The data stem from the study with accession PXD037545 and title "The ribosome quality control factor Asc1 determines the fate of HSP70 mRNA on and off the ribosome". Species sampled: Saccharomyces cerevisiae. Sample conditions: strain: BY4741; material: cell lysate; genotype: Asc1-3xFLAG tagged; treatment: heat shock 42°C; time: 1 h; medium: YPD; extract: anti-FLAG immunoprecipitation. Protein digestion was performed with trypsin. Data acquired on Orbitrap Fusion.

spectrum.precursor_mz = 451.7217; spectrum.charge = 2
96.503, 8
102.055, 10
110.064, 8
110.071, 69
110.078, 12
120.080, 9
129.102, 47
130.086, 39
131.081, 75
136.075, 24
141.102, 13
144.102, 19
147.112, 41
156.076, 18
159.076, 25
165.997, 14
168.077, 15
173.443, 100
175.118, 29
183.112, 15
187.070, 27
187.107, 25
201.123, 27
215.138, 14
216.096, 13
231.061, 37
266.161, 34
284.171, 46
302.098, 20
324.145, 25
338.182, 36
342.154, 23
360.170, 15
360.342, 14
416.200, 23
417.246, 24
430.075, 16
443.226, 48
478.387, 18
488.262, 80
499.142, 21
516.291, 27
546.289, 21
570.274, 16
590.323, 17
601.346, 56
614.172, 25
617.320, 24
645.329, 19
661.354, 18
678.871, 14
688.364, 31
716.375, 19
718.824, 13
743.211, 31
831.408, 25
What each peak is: 147.112 is y1 +K; 284.171 is y2 +H; 488.262 is y4 +GF; 601.346 is y5 +I; 716.375 is y6 +D; 831.408 is y7 +N(+0.98); 416.200 is y7(2+); 187.070 is b2 +AN(+0.98); 302.098 is b3 +D; 129.102 is y1-18; 130.086 is y1-17; 266.161 is y2-18; 159.076 is a2; 342.154 is int GFH; 110.071 is Imm-H; 120.080 is Imm-F
Assignment: AN(+0.98)DIGFHK (confidence 99%)
Backbone bonds with an ion: 6 of 7
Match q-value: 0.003
Species: Saccharomyces cerevisiae
Order not fixed by the main ion series: G5-F6